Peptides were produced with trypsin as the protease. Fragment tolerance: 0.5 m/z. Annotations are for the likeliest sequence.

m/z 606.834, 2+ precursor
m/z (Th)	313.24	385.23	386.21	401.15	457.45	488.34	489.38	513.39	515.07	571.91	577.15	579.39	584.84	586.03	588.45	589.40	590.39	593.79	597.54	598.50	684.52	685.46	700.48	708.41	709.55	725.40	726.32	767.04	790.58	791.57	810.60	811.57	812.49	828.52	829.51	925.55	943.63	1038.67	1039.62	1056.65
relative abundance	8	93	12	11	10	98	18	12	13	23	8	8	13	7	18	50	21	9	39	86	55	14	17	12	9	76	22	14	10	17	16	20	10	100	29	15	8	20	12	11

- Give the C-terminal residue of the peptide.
  R, arginine.

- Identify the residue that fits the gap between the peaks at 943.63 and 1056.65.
  The peaks are 113.02 apart, matching leucine or isoleucine (L/I) with residue mass 113.08.

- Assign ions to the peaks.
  {"488.34": "y4", "700.48": "y6 +PD", "828.52": "y7 +Q", "943.63": "y8 +D", "1056.65": "y9 +L", "385.23": "b3 +RLD", "513.39": "b4 +Q", "725.40": "b6 +PD", "925.55": "b8 +TV", "1038.67": "b9 +L", "708.41": "b6-NH3", "597.54": "precursor-H2O++", "386.21": "b3 isotope", "489.38": "y4 isotope", "726.32": "b6 isotope", "829.51": "y7 isotope"}

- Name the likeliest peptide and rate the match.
  RLDQPDTVLR [99%]

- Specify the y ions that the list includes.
  y4, y6, y7, y8 and y9.

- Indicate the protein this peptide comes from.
  Uncharacterized protein (CHLRE_02g076150v5, A0A2K3E074), residues 583 to 592.

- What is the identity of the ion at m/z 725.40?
  m/z 725.40 corresponds to b6, i.e. the first 6 residues (RLDQPD), charge 1+.